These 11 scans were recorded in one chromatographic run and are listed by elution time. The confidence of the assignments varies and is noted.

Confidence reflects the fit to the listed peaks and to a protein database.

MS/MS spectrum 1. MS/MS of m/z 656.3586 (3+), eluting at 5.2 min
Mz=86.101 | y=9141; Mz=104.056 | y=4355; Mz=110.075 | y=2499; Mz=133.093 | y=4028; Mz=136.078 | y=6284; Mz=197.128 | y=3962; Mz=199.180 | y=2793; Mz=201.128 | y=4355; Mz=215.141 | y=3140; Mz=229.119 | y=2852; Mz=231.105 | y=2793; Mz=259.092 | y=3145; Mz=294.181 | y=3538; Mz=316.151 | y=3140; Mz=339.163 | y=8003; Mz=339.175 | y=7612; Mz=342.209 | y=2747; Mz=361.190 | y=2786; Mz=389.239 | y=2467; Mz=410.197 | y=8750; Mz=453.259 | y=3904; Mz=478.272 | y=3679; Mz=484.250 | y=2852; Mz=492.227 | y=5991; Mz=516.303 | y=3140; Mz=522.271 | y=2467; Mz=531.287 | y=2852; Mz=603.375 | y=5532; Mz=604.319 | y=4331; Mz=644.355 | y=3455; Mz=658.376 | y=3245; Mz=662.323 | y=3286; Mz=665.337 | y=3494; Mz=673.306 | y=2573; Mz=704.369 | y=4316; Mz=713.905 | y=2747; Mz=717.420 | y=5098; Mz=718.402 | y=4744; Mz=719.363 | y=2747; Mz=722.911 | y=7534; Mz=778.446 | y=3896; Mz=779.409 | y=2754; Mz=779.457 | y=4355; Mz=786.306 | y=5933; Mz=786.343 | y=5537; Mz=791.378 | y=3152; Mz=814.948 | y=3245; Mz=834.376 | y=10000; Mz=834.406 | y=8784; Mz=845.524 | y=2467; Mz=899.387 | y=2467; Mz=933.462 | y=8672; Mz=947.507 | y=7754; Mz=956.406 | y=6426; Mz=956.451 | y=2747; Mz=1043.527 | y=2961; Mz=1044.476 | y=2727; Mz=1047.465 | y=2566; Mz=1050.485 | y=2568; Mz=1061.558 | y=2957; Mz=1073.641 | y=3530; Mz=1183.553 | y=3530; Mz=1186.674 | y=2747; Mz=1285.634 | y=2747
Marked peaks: 294.181 = y2, 197.128 = y3++, 603.375 = y5, 845.524 = y7, 1073.641 = y9, 658.376 = y11++, 722.911 = y12++, 779.457 = y13++, 339.163 = b3, 410.197 = b4, 713.905 = y12-H2O++, 779.409 = b14-NH3++
Proposed peptides:
1) [Gln->pyro-Glu]-QLNALEELDINKPLVFK: secure
Theoretical neutral mass: 1966.0775 Da
Protein match: DNA polymerase III subunit alpha (dnaE, P56157)

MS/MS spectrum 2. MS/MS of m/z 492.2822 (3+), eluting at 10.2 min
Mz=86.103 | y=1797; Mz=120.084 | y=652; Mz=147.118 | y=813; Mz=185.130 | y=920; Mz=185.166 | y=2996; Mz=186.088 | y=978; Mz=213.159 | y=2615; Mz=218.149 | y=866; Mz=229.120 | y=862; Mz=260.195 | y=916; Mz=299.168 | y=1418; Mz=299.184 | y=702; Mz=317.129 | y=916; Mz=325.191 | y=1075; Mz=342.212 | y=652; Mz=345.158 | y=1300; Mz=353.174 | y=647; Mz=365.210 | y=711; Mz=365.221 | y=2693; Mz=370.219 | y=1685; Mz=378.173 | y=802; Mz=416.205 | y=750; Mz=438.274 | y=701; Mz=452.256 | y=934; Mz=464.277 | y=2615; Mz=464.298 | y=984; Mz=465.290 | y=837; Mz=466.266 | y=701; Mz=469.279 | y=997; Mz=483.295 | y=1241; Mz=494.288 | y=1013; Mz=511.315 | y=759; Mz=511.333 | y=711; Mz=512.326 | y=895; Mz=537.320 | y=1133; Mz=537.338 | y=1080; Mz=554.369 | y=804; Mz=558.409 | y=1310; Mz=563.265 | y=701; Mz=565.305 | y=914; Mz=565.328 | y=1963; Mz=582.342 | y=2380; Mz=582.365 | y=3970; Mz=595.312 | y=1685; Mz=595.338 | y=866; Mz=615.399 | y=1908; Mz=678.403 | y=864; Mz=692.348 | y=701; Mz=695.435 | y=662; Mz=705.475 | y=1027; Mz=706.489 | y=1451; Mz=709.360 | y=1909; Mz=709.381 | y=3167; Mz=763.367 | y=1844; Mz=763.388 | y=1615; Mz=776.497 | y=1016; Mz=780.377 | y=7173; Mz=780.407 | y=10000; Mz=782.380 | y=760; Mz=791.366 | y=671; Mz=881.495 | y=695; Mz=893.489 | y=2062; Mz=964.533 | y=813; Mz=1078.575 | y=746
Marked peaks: 218.149 = y2, 365.221 = y3, 595.338 = y5, 709.360 = y6, 780.407 = y7, 893.489 = y8, 964.533 = y9, 1078.575 = y10, 213.159 = b2, 511.315 = b5, 582.365 = b6, 695.435 = b7, 692.348 = y6-NH3, 763.388 = y7-NH3, 494.288 = b5-NH3, 565.328 = b6-NH3, 185.166 = a2, 554.369 = a6, 299.168 = int LAN, 317.129 = int ANM, 345.158 = int NMV, 120.084 = Imm-F
Proposed peptides:
1) LVLANALANMVFAK: secure
Theoretical neutral mass: 1473.8378 Da
Protein match: Uncharacterized protein (AM496_00225, A0ABD4B8Y1)

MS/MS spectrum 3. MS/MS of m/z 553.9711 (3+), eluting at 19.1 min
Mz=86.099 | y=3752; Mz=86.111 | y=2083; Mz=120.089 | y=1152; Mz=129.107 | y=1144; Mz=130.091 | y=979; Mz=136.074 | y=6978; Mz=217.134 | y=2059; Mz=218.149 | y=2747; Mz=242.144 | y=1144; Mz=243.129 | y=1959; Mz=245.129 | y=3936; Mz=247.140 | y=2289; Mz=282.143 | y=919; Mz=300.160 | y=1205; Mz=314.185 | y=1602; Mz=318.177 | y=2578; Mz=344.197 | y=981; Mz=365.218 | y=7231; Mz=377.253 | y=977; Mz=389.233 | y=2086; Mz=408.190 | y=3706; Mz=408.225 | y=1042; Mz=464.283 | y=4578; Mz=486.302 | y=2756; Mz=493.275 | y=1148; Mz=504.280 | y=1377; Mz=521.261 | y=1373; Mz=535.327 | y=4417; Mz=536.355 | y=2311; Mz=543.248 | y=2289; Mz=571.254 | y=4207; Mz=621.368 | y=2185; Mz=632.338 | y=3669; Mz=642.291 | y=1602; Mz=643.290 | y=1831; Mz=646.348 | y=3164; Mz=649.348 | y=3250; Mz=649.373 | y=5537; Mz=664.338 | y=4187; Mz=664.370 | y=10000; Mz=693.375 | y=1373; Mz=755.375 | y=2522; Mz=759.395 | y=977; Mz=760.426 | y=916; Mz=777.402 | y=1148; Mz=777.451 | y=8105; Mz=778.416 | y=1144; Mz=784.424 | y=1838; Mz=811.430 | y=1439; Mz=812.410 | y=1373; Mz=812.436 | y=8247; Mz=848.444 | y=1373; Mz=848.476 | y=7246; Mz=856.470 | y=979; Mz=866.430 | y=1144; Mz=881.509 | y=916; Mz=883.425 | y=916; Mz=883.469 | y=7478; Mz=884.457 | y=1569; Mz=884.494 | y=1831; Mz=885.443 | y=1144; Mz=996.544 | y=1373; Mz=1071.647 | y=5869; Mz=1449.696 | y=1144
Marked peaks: 218.149 = y2, 365.218 = y3, 464.283 = y4, 535.327 = y5, 664.370 = y6, 777.451 = y7, 389.233 = y7++, 848.476 = y8, 486.302 = b4, 649.373 = b5, 812.436 = b6, 883.469 = b7, 996.544 = b8, 646.348 = y6-H2O, 760.426 = y7-NH3, 632.338 = b5-NH3, 866.430 = b7-NH3, 217.134 = int PF-CO, 245.129 = int PF, 408.190 = int PFY, 571.254 = int PFYY, 642.291 = int PFYYA, 755.375 = int PFYYAL, 86.099 = Imm-L/I, 136.074 = Imm-Y
Proposed peptides:
1) KLPFYYALEAVFAK: uncertain
2) KIPFYYALEAVFAK: uncertain
These differ only by I and L, which have the same mass.

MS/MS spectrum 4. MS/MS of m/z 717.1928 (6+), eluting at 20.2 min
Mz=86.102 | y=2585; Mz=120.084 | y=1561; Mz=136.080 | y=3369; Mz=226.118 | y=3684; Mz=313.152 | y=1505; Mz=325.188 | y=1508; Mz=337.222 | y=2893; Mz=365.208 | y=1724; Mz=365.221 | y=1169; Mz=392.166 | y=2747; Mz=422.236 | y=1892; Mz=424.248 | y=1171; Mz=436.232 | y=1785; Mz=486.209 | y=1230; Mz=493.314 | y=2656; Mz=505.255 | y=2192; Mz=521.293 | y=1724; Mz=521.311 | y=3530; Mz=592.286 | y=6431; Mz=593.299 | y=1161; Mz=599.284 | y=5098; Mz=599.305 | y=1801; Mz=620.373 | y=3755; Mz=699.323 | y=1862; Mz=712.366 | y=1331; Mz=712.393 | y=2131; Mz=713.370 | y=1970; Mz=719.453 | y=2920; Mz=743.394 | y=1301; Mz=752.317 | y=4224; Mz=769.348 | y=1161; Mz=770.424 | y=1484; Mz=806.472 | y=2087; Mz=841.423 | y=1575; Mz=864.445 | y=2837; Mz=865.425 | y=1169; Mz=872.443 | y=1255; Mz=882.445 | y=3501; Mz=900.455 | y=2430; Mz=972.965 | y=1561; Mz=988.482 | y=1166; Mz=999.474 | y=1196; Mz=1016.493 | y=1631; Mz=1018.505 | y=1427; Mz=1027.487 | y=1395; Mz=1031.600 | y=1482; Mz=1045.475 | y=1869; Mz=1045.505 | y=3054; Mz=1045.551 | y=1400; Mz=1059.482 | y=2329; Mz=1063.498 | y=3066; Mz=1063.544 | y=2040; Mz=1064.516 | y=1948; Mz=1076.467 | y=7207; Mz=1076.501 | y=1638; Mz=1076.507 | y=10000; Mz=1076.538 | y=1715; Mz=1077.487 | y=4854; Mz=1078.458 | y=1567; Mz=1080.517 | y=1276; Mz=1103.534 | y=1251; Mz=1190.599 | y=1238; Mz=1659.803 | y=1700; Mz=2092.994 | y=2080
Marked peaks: 392.166 = y3, 505.255 = y4, 592.286 = y5, 752.317 = y6, 1076.501 = y9, 972.965 = y17++, 436.232 = b5, 599.284 = b6, 712.366 = b7, 900.455 = b9, 1059.482 = y9-NH3, 882.445 = b9-H2O, 1045.505 = b10-H2O, 313.152 = int SPQ, 325.188 = int IPN, 365.221 = int PGPI, 422.236 = int PGPIG, 521.311 = int PGPIGV
Proposed peptides:
1) IGGHAYLSTYPGPIGVVVSPQLFGLNNYGHIPNLC[Carbamidomethyl]SLC[Carbamidomethyl]GR: probable
Theoretical neutral mass: 4297.1565 Da

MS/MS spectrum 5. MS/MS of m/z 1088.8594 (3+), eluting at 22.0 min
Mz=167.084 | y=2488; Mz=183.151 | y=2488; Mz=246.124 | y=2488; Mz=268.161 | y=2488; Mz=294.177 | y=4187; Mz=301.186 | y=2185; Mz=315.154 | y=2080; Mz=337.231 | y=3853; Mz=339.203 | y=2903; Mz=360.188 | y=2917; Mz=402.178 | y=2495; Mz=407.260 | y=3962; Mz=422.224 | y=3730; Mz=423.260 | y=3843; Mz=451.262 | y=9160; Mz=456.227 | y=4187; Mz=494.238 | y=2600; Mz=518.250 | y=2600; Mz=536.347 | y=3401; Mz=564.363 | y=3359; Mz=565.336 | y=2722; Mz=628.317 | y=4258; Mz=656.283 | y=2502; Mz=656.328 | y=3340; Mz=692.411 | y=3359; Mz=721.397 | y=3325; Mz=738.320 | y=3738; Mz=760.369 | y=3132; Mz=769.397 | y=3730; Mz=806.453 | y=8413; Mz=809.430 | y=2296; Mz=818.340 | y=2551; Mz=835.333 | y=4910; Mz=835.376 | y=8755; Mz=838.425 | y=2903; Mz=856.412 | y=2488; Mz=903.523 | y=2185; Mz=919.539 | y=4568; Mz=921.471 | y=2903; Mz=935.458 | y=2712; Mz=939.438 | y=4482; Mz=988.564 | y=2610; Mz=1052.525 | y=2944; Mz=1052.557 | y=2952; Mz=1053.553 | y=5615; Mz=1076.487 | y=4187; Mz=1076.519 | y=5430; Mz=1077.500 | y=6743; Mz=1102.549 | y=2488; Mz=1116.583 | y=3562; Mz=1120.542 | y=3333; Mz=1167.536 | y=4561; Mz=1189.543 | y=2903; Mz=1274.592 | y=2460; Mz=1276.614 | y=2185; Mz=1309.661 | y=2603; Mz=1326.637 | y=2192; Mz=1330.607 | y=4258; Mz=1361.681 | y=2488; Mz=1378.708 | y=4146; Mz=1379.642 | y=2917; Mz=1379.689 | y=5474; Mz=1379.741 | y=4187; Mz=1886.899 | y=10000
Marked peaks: 294.177 = y2, 407.260 = y3, 268.161 = y4++, 721.397 = y5, 1052.557 = y8, 1886.899 = y15, 451.262 = b4, 692.411 = b6, 806.453 = b7, 919.539 = b8, 1378.708 = b12, 935.458 = y15-NH3++, 988.564 = b9-H2O, 1361.681 = b12-NH3
Proposed peptides:
1) IISHIQNLSQEDPPFNTYDPFSWQIFK: uncertain
2) IISHLQNLSQEDPPFNTYDPFSWQIFK: uncertain
These differ only by I and L, which have the same mass.

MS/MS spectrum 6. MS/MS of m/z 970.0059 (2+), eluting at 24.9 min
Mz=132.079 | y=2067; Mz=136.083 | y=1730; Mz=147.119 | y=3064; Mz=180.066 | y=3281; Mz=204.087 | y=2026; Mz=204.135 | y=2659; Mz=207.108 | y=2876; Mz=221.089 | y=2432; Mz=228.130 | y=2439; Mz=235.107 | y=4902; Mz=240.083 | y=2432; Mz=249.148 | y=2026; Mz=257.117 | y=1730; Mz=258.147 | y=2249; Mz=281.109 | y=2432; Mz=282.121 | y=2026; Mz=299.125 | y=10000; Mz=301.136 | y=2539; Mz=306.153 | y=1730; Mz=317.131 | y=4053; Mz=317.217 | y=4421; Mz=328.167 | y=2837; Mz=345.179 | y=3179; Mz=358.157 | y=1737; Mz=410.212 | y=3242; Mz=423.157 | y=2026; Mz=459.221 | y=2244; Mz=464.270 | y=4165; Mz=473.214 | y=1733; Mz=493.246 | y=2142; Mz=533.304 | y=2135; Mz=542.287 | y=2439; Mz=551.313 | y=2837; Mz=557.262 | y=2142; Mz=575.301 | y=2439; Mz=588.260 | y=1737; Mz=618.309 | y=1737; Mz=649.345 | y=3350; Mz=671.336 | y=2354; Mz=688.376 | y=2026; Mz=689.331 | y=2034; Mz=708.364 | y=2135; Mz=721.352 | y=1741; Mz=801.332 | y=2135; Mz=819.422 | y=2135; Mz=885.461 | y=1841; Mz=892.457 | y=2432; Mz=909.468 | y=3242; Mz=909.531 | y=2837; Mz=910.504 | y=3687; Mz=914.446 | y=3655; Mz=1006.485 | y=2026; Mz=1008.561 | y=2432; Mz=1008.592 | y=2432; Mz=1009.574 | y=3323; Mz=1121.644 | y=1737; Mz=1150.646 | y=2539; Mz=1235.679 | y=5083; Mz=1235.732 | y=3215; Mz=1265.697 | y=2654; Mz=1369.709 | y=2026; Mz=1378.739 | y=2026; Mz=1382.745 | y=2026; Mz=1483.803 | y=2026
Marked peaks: 204.135 = y2, 317.217 = y3, 551.313 = y5, 1008.561 = y10, 1121.644 = y11, 1235.679 = y12, 1382.745 = y13, 1483.803 = y14, 557.262 = b5, 533.304 = y5-H2O, 892.457 = y9-NH3, 801.332 = b7-NH3, 914.446 = b8-NH3
Proposed peptides:
1) VNNQTFNLVSGTLSFLGK: secure
Theoretical neutral mass: 1938.0211 Da

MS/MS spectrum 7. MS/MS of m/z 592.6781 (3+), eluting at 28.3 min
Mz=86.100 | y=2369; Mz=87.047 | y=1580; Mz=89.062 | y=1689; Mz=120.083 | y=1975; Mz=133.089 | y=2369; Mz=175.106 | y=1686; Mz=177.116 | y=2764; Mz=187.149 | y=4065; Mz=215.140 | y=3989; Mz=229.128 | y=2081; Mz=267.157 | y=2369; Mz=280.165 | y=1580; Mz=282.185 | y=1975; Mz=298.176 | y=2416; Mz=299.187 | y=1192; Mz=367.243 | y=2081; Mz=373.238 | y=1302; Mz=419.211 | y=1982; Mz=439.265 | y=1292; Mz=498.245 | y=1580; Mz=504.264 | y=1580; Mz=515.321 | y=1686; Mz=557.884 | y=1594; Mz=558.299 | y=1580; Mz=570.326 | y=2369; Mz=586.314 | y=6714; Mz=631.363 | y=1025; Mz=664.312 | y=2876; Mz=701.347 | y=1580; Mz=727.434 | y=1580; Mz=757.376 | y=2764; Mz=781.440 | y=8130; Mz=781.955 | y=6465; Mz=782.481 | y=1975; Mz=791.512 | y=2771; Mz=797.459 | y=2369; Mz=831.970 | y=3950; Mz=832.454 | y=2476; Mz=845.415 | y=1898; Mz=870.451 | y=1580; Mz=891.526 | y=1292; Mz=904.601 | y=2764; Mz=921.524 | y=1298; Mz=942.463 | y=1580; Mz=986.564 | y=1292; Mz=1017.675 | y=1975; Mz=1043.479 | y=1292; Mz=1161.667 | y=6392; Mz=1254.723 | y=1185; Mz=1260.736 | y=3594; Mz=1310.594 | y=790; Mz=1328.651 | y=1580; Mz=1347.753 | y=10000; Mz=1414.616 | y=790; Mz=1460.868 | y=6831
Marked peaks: 1161.667 = y10, 1260.736 = y11, 1347.753 = y12, 1460.868 = y13, 781.440 = y14++, 831.970 = y15++, 215.140 = b2, 986.564 = y8-NH3, 298.176 = b3-H2O, 120.083 = Imm-F
Proposed peptides:
1) ITTLSVASLFAEVIRR: probable
Theoretical neutral mass: 1775.0305 Da
Protein match: Ribose-phosphate pyrophosphokinase (prs, Q9ZLA1)

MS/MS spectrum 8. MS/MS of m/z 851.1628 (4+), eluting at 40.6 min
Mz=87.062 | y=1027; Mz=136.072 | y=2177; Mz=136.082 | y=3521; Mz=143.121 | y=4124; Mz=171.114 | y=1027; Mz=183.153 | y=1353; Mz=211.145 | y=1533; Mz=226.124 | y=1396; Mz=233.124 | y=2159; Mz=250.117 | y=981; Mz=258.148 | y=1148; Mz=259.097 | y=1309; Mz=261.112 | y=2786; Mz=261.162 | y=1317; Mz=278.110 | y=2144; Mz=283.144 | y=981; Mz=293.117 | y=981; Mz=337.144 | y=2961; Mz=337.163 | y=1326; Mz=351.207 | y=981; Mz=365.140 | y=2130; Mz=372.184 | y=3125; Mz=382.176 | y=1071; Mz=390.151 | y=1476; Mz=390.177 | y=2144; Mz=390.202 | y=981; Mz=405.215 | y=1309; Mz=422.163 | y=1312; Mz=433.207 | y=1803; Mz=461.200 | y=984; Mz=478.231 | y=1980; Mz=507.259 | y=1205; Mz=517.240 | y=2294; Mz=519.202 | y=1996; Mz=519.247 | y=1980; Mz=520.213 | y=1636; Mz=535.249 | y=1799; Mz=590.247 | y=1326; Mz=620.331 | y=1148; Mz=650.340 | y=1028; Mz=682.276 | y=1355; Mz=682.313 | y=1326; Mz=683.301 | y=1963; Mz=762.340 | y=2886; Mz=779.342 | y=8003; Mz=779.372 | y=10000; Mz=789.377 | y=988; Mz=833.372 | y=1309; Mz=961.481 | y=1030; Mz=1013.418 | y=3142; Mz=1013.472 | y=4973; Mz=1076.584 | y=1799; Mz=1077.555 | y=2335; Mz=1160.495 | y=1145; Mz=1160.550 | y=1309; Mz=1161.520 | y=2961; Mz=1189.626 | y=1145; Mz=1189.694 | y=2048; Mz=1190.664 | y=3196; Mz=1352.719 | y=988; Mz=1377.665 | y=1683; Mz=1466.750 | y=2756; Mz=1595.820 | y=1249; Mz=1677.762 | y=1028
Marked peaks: 261.162 = y2, 390.202 = y3, 519.247 = y4, 682.313 = y5, 779.372 = y6, 390.177 = y6++, 1013.472 = y8, 1160.550 = y9, 1377.665 = y23++, 171.114 = b2, 258.148 = b3, 372.184 = b5, 535.249 = b6, 762.340 = y6-NH3, 833.372 = y7-NH3, 517.240 = b6-H2O, 143.121 = a2, 507.259 = a6, 422.163 = int YEE
Proposed peptides:
1) GISGGYLPLSALLTHNEIYNQFYAPYEENK: probable
Theoretical neutral mass: 3400.6616 Da
Protein match: Adenosylmethionine-8-amino-7-oxononanoate aminotransferase (bioA, O25627)

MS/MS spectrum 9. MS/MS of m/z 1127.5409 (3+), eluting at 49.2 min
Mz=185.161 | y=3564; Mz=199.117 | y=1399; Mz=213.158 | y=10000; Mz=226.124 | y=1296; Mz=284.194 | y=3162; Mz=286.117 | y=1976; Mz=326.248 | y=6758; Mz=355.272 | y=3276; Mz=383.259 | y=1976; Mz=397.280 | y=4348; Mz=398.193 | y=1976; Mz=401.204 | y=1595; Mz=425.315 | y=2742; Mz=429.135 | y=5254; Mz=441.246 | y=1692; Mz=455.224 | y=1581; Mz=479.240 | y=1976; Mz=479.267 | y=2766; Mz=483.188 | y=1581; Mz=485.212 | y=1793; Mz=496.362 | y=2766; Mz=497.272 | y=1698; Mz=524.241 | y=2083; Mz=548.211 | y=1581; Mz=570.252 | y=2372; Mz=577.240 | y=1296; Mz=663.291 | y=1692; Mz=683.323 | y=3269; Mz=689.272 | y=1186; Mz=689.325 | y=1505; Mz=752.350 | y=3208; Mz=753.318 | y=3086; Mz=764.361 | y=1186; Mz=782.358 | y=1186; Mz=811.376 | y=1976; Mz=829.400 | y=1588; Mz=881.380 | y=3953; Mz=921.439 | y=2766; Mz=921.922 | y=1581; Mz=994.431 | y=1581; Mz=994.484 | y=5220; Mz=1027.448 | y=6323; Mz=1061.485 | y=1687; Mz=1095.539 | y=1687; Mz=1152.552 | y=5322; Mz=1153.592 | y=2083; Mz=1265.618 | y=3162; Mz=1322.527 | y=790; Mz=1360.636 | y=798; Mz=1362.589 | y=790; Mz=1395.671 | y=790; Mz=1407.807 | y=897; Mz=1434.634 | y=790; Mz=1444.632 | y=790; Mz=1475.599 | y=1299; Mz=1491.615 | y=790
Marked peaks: 479.267 = y4, 213.158 = b2, 326.248 = b3, 425.315 = b4, 496.362 = b5, 1407.807 = b15, 921.439 = y16-NH3++, 1434.634 = y27-NH3++
Proposed peptides:
1) VILVAPTAGAGDLQTDWEDFLGTLESSDFANK: uncertain

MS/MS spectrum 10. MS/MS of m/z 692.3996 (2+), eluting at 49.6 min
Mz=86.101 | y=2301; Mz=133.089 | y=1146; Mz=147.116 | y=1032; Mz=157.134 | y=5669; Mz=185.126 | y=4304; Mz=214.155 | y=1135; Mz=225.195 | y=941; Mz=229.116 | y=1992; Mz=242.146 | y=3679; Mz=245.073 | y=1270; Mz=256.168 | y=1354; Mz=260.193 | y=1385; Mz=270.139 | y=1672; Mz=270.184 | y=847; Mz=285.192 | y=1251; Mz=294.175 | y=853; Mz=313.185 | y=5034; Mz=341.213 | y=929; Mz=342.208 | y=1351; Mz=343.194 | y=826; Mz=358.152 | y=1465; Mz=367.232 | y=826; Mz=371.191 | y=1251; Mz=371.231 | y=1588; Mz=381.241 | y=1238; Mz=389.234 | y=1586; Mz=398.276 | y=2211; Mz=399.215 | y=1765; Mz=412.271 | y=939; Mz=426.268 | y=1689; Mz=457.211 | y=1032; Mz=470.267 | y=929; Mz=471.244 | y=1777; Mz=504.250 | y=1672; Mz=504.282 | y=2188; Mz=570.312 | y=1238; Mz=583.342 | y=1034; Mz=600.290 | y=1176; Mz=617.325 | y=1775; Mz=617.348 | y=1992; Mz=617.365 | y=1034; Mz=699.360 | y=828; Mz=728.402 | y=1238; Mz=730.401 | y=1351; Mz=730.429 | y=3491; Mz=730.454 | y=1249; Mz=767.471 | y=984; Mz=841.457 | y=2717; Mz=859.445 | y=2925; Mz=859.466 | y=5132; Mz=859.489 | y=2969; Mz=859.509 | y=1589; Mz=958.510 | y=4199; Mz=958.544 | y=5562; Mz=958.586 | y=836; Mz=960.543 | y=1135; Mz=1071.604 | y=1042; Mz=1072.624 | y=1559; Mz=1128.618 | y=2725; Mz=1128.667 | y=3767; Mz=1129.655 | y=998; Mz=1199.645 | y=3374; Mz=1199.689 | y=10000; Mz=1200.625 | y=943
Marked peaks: 260.193 = y2, 389.234 = y3, 617.348 = y5, 730.429 = y6, 859.466 = y7, 958.544 = y8, 1071.604 = y9, 1128.667 = y10, 1199.689 = y11, 185.126 = b2, 256.168 = b3, 313.185 = b4, 426.268 = b5, 767.471 = b8, 371.231 = y3-H2O, 841.457 = y7-H2O, 157.134 = a2, 285.192 = a4, 398.276 = a5, 229.116 = int VE, 242.146 = int IAG, 245.073 = int DE, 341.213 = int AGLV, 471.244 = int EILD
Proposed peptides:
1) AIAGLVEILDELK: secure
Theoretical neutral mass: 1382.8021 Da

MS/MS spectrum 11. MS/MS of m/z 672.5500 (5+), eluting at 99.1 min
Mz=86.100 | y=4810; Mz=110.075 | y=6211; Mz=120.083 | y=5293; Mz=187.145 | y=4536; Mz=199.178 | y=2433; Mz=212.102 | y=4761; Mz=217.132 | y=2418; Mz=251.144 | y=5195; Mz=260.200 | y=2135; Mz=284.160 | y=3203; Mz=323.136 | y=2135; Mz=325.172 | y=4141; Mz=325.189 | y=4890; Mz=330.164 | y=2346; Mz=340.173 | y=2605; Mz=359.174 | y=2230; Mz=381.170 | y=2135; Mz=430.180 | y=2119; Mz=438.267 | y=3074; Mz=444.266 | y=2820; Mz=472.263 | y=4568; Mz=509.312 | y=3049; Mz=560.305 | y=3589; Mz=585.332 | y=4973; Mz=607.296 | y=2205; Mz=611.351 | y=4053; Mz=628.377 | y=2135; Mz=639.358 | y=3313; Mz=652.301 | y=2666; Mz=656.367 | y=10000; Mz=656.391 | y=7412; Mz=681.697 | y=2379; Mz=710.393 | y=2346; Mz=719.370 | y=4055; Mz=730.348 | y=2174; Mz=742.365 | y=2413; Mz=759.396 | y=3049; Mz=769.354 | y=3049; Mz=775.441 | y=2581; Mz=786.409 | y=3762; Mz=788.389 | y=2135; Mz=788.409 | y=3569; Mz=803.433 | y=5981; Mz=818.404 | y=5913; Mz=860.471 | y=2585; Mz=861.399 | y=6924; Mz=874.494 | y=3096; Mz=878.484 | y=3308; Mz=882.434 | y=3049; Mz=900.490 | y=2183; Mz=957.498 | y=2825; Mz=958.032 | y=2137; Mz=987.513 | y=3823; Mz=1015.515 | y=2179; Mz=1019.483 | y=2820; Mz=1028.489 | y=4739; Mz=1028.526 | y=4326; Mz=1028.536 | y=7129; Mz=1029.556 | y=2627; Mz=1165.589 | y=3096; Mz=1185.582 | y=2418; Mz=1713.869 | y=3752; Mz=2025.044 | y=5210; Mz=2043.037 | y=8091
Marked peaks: 260.200 = y2, 560.305 = y4, 818.404 = y6, 1028.536 = y8, 1165.589 = y9, 1713.869 = y14, 957.498 = y16++, 2043.037 = y17, 681.697 = y17+++, 719.370 = y18+++, 359.174 = b3, 472.263 = b4, 585.332 = b5, 656.367 = b6, 803.433 = b7, 874.494 = b8, 2025.044 = y17-H2O, 639.358 = b6-NH3, 786.409 = b7-NH3, 1185.582 = b11-H2O, 217.132 = a2, 628.377 = a6, 775.441 = a7, 330.164 = int IES, 438.267 = int PNLL, 120.083 = Imm-F
Proposed peptides:
1) FPNLLAFANNTIESINAHLLHPIEEYHLK: probable
Theoretical neutral mass: 3357.7510 Da

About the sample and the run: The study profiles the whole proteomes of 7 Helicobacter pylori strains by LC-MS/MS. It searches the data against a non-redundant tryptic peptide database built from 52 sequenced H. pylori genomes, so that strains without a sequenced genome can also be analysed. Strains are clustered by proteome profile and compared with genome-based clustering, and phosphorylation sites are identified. Bacterial cell lysates digested with trypsin, with phosphopeptide analysis; LC-MS/MS on Q Exactive and TripleTOF 5600 instruments. Sample conditions: organism: Helicobacter pylori. For digestion, trypsin was used.